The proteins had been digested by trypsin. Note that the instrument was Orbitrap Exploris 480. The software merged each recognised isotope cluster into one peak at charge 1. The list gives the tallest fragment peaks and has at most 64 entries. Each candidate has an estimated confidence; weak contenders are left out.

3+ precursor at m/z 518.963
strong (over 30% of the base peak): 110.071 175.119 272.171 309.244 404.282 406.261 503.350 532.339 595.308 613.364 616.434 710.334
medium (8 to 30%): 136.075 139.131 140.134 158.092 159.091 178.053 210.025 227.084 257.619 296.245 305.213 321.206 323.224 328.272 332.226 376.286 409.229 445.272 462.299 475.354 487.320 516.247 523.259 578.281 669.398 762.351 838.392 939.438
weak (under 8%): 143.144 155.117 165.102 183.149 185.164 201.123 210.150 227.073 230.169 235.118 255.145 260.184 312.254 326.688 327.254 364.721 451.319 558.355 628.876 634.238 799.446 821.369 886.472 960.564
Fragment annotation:
m/z 110.071: imm. H
m/z 158.092: y1-NH3
m/z 159.091: imm. W
m/z 175.119: y1
m/z 235.118: int HP
m/z 255.145: y2-NH3
m/z 272.171: y2
m/z 305.213: whole tag
m/z 376.286: a1
m/z 404.282: b1
m/z 409.229: y3
m/z 475.354: a2
m/z 503.350: b2
m/z 578.281: y4-NH3
m/z 595.308: y4
m/z 616.434: b3
m/z 710.334: y5
m/z 821.369: y6-NH3
m/z 838.392: y6
m/z 939.438: y7
m/z 960.564: b6
What it could be:
* (tmtpro)-VVLTQDWHPR - almost certain, 99%
Mods: a TMTpro tag on the N-terminus; Formula: C65[13C]7H112N18[15N]2O18; Matched intensity: 54%; Bond coverage: 9 of 9